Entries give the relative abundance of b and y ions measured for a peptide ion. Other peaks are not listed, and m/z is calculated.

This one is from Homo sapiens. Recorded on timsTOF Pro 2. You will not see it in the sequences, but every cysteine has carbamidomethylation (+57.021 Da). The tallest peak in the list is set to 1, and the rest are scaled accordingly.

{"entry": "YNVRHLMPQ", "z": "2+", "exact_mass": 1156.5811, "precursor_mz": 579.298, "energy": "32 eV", "peak_mz": [244.1292,375.1697,377.1819,488.2537,533.2831,670.3420,783.4260,914.4665,994.5251], "rel_int": [0.82,0.69,0.65,0.88,0.77,0.37,1.00,0.66,0.71], "ann": ["y2+","y3+","b3+","y4+","b4+","b5+","b6+","b7+","y8+"]}

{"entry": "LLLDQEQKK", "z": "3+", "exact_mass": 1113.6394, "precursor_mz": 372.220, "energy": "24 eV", "peak_mz": [227.1754,275.2078,388.2009,403.2664,444.7429,455.2864,501.2849,532.3090,660.3675,775.3945,888.4785], "rel_int": [0.53,0.28,0.45,0.44,1.00,0.30,0.54,0.04,0.23,0.92,0.33], "ann": ["b2+","y2+","y6++","y3+","y7++","b4+","y8++","y4+","y5+","y6+","y7+"]}

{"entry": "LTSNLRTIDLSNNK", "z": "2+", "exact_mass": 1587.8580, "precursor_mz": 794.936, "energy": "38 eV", "peak_mz": [462.2307,575.3148,690.3417,786.4468,899.5309,1014.5579,1173.6586,1287.7015,1328.7168,1475.7812], "rel_int": [0.41,0.50,0.41,0.61,0.33,0.62,0.23,0.26,1.00,0.53], "ann": ["y4+","y5+","y6+","b7+","b8+","b9+","y10+","y11+","b12+","y13+"]}

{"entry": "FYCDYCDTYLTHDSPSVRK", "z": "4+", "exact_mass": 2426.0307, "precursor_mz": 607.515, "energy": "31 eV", "peak_mz": [293.6872,303.2139,311.1390,337.2032,394.7167,402.2823,463.2462,471.1697,489.3144,513.7700,570.3120,586.1966,586.3671,651.8437,673.3992,702.3675,749.2599,759.8810,788.4261,820.3132,839.8963,877.8267,909.2906,921.3427,921.4280,925.4850,978.9415,1024.3175,1026.5327,1058.9568,1125.3652,1139.6167,1288.4286,1302.6801,1403.7278], "rel_int": [0.06,0.09,0.40,0.04,0.08,0.07,0.77,0.20,0.20,0.84,1.00,0.77,0.21,0.53,0.67,0.83,0.17,0.69,0.49,0.05,0.24,0.07,0.11,0.01,0.09,0.24,0.16,0.12,0.21,0.08,0.11,0.19,0.04,0.05,0.12], "ann": ["y5++","y2+","b2+","y6++","y7++","y3+","y8++","b3+","y4+","y9++","y10++","b4+","y5+","y11++","y6+","y12++","b5+","y13++","y7+","b12++","y14++","b13++","b6+","b14++","y15++","y8+","y16++","b7+","y9+","y17++","b8+","y10+","b9+","y11+","y12+"]}

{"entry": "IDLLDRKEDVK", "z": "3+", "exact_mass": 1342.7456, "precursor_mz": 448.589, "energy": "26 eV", "peak_mz": [229.1183,246.1812,342.2024,387.7271,445.2405,549.7931,558.3246,570.3134,615.8381,618.3457,774.4468,1002.5579], "rel_int": [0.34,0.26,0.21,0.29,0.31,0.32,0.28,0.05,1.00,0.22,0.26,0.17], "ann": ["b2+","y2+","b3+","y6++","y7++","b9++","y9++","b5+","y10++","y5+","y6+","y8+"]}

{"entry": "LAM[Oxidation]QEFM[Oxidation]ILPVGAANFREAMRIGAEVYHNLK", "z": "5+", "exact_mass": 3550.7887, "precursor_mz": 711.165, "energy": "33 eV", "peak_mz": [332.1638,374.2398,460.2224,511.2987,572.3115,589.2650,674.3621,736.3334,773.4304,883.3688,967.5069,996.4529,1109.5370,1124.0762,1222.1368], "rel_int": [0.36,0.77,0.07,0.27,0.80,0.24,0.70,1.00,0.61,0.39,0.23,0.84,0.31,0.21,0.73], "ann": ["b3+","y3+","b4+","y4+","y10++","b5+","y5+","b6+","y6+","b7+","y16++","b8+","b9+","y20++","y22++"]}

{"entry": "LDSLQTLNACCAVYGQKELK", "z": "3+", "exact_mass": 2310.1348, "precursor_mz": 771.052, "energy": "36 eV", "peak_mz": [229.1183,316.1503,429.2344,433.2425,517.3344,518.2953,557.2930,645.3930,770.8660,771.4247,827.4080,865.4778,877.9318,941.9611,964.5462,998.5032,1042.0192,1099.5326,1116.5354,1195.6140,1355.6447,1446.6715], "rel_int": [0.54,0.36,0.31,0.47,0.10,0.44,0.23,0.20,0.42,0.63,0.55,0.28,1.00,0.79,0.29,0.31,0.37,0.42,0.34,0.47,0.35,0.04], "ann": ["b2+","b3+","b4+","y7++","y4+","y9++","b5+","y5+","y13++","b7+","y14++","y7+","y15++","y16++","y8+","y17++","y18++","y19++","b10+","y10+","y11+","b13+"]}

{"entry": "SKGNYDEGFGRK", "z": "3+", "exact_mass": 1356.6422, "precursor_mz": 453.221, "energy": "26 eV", "peak_mz": [282.6663,347.1876,360.2354,387.1987,404.7010,507.3038,550.2620,564.3253,571.7649,665.2889,693.3679,808.3948,971.4581,1085.5011], "rel_int": [0.48,0.54,0.09,1.00,0.38,0.46,0.36,0.39,0.43,0.27,0.40,0.27,0.19,0.12], "ann": ["y5++","y6++","y3+","b4+","y7++","y4+","b5+","y5+","y10++","b6+","y6+","y7+","y8+","y9+"]}